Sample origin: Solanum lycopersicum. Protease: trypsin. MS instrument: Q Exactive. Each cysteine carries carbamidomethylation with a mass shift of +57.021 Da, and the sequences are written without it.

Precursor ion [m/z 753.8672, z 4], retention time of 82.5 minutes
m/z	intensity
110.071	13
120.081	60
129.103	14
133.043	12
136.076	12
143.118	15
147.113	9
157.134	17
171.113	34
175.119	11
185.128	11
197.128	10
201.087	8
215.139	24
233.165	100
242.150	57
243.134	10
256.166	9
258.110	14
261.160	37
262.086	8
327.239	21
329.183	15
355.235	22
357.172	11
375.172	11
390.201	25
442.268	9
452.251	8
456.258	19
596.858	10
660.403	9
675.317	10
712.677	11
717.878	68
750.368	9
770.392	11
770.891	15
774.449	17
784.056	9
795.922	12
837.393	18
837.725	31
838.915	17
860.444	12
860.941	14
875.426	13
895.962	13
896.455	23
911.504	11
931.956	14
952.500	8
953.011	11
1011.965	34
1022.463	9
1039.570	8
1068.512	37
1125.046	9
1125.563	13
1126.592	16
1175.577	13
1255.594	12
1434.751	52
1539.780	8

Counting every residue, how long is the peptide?
27 amino acid residues.

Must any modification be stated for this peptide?
Modifications to report: none.

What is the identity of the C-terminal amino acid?
Arginine, written R.

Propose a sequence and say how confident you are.
- FIEICTLLCADHGPCVSGAHNTIVTAR (prob. 99%)

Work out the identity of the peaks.
y1+	175.119
y6+	660.403
y7+	774.449
y8+	911.504
y8++	456.258
y10+	1039.570
y11+	1126.592
y15+	1539.780
y15++	770.392
y16++	838.915
y18++	931.956
y19++	1011.965
y20++	1068.512
y20+++	712.677
y21++	1125.046
y21+++	750.368
y22++	1175.577
y22+++	784.056
y23++	1255.594
y23+++	837.393
b2+	261.160
b3+	390.201
a2+	233.165
int. TL-H2O	197.128
int. TL	215.139
int. IE	243.134
int. CT	262.086
int. NTI	329.183
int. ICT	375.172
imm H	110.071
imm F	120.081
imm C(cam)	133.043
y15++ 13C	770.891
y23+++ 13C	837.725

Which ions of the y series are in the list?
y1, y6, y7, y8, y10, y11, y15, y16, y18, y19, y20, y21, y22 and y23.

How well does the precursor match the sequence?
The theoretical value, m/z 753.8677, yields a relative error of -0.6 ppm.